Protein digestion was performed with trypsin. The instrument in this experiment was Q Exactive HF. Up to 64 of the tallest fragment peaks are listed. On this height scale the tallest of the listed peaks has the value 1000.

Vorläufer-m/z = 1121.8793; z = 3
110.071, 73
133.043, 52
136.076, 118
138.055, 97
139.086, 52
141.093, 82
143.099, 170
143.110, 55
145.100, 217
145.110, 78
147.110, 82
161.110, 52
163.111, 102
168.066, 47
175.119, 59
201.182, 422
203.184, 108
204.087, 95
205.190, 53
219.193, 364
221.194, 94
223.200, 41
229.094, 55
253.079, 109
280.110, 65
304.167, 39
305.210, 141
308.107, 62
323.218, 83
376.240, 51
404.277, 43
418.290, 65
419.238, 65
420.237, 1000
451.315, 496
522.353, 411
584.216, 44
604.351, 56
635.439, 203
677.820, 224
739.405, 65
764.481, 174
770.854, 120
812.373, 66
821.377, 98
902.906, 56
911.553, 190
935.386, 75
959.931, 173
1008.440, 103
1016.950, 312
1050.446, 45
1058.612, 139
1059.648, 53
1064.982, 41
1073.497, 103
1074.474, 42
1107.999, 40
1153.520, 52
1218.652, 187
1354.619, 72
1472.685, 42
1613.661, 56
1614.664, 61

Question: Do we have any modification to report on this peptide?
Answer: Yes, namely an iTRAQ 8-plex tag on the N-terminus, deamidation on N1, carbamidomethylation on C6, carbamidomethylation on C17 and an iTRAQ 8-plex tag on K23.

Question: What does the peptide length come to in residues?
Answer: 23 amino acid residues.

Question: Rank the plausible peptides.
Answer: [iTRAQ8plex]-N[Deamidated]YRPVC[Carbamidomethyl]GSDGETYNNIC[Carbamidomethyl]FFEIAK[iTRAQ8plex] (99%)

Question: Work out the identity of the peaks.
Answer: 451.32 y1; 522.35 y2; 635.44 y3; 764.48 y4; 911.55 y5; 1058.61 y6; 1218.65 y7; 1472.69 y22(2+); 420.24 b1; 739.41 b3; 1354.62 b9; 677.82 b9(2+); 770.85 b11(2+); 821.38 b12(2+); 902.91 b13(2+); 959.93 b14(2+); 1016.95 b15(2+); 1073.50 b16(2+); 1153.52 b17(2+); 812.37 b12-H2O(2+); 1008.44 b15-NH3(2+); 1064.98 b16-NH3(2+); 229.09 int NN; 280.11 int C[Carbamidomethyl]F-CO; 308.11 int C[Carbamidomethyl]F; 584.22 int C[Carbamidomethyl]FFE; 133.04 imm C(cam); 136.08 imm Y; 305.21 whole tag

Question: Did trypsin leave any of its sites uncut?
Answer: Missed cleavages: none.